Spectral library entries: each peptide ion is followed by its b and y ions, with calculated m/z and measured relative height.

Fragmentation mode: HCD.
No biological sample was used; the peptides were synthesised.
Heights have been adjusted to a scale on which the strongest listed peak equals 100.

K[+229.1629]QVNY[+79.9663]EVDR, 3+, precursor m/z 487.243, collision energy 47
175.119 100 y(1)
290.146 25 y(2)
389.214 19 y(3)
486.324 66 b(2)
518.257 10 y(4)
585.392 4 b(3)
761.287 11 y(5)
875.329 11 y(6)

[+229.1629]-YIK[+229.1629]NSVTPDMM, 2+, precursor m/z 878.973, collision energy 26
281.099 5 y(2)
393.234 6 b(1)
396.126 1 y(3)
493.179 35 y(4)
506.318 4 b(2)
532.829 7 b(5)²⁺
582.363 26 b(6)²⁺
594.226 12 y(5)
632.887 94 b(7)²⁺
681.413 1 b(8)²⁺
738.927 100 b(9)²⁺
804.447 36 b(10)²⁺
863.576 3 b(3)
977.618 2 b(4)
1064.651 2 b(5)
1163.719 7 b(6)
1251.627 1 y(9)
1264.767 13 b(7)

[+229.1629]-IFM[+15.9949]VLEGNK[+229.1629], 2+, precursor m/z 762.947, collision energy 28
343.254 100 b(1)
376.276 27 y(1)
490.319 43 y(2)
547.340 62 y(3)
591.823 2 y(8)²⁺
637.358 17 b(3)
676.383 31 y(4)
736.427 18 b(4)
789.467 32 y(5)
849.511 11 b(5)
888.535 12 y(6)
978.553 11 b(6)
1035.571 7 y(7)
1149.618 2 b(8)
1182.639 13 y(8)

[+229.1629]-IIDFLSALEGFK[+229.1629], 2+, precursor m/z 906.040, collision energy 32
343.254 59 b(1)
376.276 61 y(1)
456.338 42 b(2)
523.344 19 y(2)
571.365 100 b(3)
580.366 59 y(3)
709.408 28 y(4)
718.434 35 b(4)
822.492 23 y(5)
831.518 34 b(5)
893.529 27 y(6)
918.550 24 b(6)
980.561 49 y(7)
1093.646 19 y(8)
1102.671 23 b(8)
1231.714 23 b(9)
1240.714 48 y(9)
1355.741 32 y(10)
1435.803 12 b(11)
1468.825 30 y(11)

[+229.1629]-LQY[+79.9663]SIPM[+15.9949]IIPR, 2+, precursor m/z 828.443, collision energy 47
175.119 59 y(1)
272.172 100 y(2)
343.254 71 b(1)
385.256 23 y(3)
471.313 57 b(2)
498.340 17 y(4)
714.343 24 b(3)
801.375 49 b(4)
914.459 30 b(5)
1011.511 3 b(6)

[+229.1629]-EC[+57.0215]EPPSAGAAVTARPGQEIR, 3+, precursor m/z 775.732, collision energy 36
175.119 36 y(1)
288.203 68 y(2)
350.193 1 y(6)²⁺
359.213 21 b(1)
417.246 1 y(3)
428.243 3 y(7)²⁺
463.762 2 y(8)²⁺
519.243 21 b(2)
602.326 2 y(5)
648.286 99 b(3)
663.368 3 y(13)²⁺
698.886 3 y(14)²⁺
699.378 46 y(6)
742.402 4 y(15)²⁺
745.339 14 b(4)
790.929 11 y(16)²⁺
813.909 8 b(14)²⁺
839.455 100 y(17)²⁺
903.977 7 y(18)²⁺
926.517 2 y(8)
929.424 9 b(6)
954.975 2 b(17)²⁺
983.992 16 y(19)²⁺
1000.461 7 b(7)
1019.497 32 b(18)²⁺
1027.564 2 y(9)
1057.482 10 b(8)
1076.039 15 b(19)²⁺
1128.519 8 b(9)
1199.556 10 b(10)
1298.625 2 b(11)

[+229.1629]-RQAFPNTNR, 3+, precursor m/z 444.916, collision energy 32
175.119 43 y(1)
193.639 7 b(1)²⁺
257.669 7 b(2)²⁺
289.162 3 y(2)
293.187 9 b(3)²⁺
301.156 14 y(5)²⁺
366.721 23 b(4)²⁺
386.271 8 b(1)
390.210 8 y(3)
415.248 6 b(5)²⁺
472.269 29 b(6)²⁺
504.252 18 y(4)
522.793 12 b(7)²⁺
579.815 19 b(8)²⁺
585.367 3 b(3)
601.305 100 y(5)
732.435 11 b(4)
748.374 9 y(6)
819.411 8 y(7)
947.469 5 y(8)

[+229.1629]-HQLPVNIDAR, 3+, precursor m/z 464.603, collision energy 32
175.119 9 y(1)
184.118 3 b(1)²⁺
246.156 82 y(2)
248.147 100 b(2)²⁺
304.690 35 b(3)²⁺
353.216 9 b(4)²⁺
361.183 12 y(3)
367.229 62 b(1)
392.719 23 y(7)²⁺
402.750 3 b(5)²⁺
459.772 2 b(6)²⁺
474.267 9 y(4)
495.288 95 b(2)
588.310 61 y(5)
608.372 55 b(3)
687.378 23 y(6)
784.431 67 y(7)
804.493 1 b(5)
897.515 1 y(8)

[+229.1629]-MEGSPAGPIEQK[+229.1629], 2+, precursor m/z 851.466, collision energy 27
361.211 32 b(1)
376.276 30 y(1)
490.253 55 b(2)
504.334 41 y(2)
534.816 12 y(8)²⁺
547.275 16 b(3)
633.377 27 y(3)
634.307 100 b(4)
731.360 3 b(5)
802.397 34 b(6)
843.514 31 y(5)
859.418 27 b(7)
900.535 34 y(6)
971.572 6 y(7)
1068.625 59 y(8)
1155.657 7 y(9)
1198.598 18 b(10)
1212.679 25 y(10)
1326.656 6 b(11)
1341.721 10 y(11)

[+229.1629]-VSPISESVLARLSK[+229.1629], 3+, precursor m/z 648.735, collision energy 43
329.239 100 b(1)
366.750 6 y(4)²⁺
376.276 41 y(1)
402.269 6 y(5)²⁺
416.271 83 b(2)
458.811 6 y(6)²⁺
463.308 65 y(2)
508.345 4 y(7)²⁺
513.323 6 b(3)
551.861 41 y(8)²⁺
576.392 54 y(3)
616.382 4 y(9)²⁺
626.407 42 b(4)
659.898 16 y(10)²⁺
684.906 10 b(11)²⁺
713.440 20 b(5)
732.493 5 y(4)
764.967 58 y(12)²⁺
784.964 5 b(13)²⁺
803.530 7 y(5)
808.483 68 y(13)²⁺
842.482 22 b(6)
916.614 6 y(6)
929.514 27 b(7)
1015.683 6 y(7)
1028.583 11 b(8)
1102.715 9 y(8)
1141.667 4 b(9)
1212.704 2 b(10)
1231.757 5 y(9)
1318.789 13 y(10)
1431.873 4 y(11)
1528.926 3 y(12)